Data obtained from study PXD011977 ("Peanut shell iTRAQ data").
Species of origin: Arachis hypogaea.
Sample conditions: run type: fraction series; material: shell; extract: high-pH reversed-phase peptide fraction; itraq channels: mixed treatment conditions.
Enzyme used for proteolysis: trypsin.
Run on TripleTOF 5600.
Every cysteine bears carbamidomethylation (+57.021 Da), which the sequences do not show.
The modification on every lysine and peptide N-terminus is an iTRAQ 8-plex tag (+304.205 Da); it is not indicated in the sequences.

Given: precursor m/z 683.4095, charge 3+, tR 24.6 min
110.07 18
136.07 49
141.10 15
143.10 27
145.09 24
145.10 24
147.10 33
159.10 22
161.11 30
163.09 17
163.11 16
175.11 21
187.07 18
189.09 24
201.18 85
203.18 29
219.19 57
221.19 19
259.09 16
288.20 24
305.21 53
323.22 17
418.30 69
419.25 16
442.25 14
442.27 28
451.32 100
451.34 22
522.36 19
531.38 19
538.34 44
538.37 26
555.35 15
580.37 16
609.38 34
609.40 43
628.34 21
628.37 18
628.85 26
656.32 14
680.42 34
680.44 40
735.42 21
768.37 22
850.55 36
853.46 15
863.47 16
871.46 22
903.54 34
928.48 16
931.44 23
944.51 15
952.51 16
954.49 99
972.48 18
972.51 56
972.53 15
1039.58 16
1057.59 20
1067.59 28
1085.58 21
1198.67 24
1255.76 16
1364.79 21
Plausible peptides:
* HIDSNTLLGIAASK, confident
Modified residues: only the fixed ones | Molecular formula: C76[13C]14H154N24[15N]2O27 | Precursor mass error: +8.8 ppm | Backbone bonds with an ion: 11 of 13 | Stretches of unproven order: D3-N5
Peaks accounted for: 305.21 -> tag ion, 442.27 -> b1, 451.32 -> y1, 538.34 -> y2, 555.35 -> b2, 580.37 -> y9-H2O++, 609.38 -> y3, 628.34 -> b9++, 680.42 -> y4, 853.46 -> b5-H2O, 871.46 -> b5, 944.51 -> a6, 954.49 -> b6-H2O, 972.51 -> b6, 1057.59 -> a7, 1067.59 -> b7-H2O, 1085.58 -> b7, 1198.67 -> b8